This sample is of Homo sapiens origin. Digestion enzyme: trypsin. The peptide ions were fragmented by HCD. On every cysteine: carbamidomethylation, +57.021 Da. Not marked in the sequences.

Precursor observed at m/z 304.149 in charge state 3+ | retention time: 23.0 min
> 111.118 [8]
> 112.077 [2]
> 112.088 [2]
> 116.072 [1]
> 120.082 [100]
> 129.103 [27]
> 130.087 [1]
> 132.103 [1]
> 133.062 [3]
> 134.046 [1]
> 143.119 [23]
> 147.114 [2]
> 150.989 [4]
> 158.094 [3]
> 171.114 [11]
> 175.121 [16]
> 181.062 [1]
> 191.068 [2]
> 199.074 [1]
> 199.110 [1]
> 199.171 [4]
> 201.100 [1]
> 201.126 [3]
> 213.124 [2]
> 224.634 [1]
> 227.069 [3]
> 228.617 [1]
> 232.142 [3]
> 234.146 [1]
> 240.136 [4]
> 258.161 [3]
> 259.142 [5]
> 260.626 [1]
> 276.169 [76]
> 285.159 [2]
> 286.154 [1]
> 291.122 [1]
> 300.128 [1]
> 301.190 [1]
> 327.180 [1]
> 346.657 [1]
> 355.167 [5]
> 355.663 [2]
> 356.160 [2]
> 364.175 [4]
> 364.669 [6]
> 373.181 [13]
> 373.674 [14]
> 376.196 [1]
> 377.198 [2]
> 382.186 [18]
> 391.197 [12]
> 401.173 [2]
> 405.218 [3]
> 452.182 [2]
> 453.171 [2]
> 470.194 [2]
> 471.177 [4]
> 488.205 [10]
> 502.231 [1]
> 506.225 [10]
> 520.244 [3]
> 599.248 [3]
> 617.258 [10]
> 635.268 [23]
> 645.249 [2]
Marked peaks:
y1	175.121
y3	391.197
y4	506.225
y6 2+	382.186
b3	405.218
b4	520.244
b4 2+	260.626
b5	635.268
y1-NH3	158.094
y6-NH3 2+	373.674
b2-H2O	258.161
b4-H2O	502.231
b5-H2O	617.258
internal KEDD	488.205
R-NH3 immonium	112.088
F immonium	120.082
Suggested sequence: FKEDDTR
Posterior probability: 99%
Molecular formula: C38H59N11O15
Calculated mass: 909.4192 Da
Share of listed intensity explained: 47%
Protein: Cytoplasmic dynein 2 heavy chain 1 (DYNC2H1, Q8NCM8)
Position in protein: 161-167
Organism: Homo sapiens
Order not shown by the fragments: K2-E3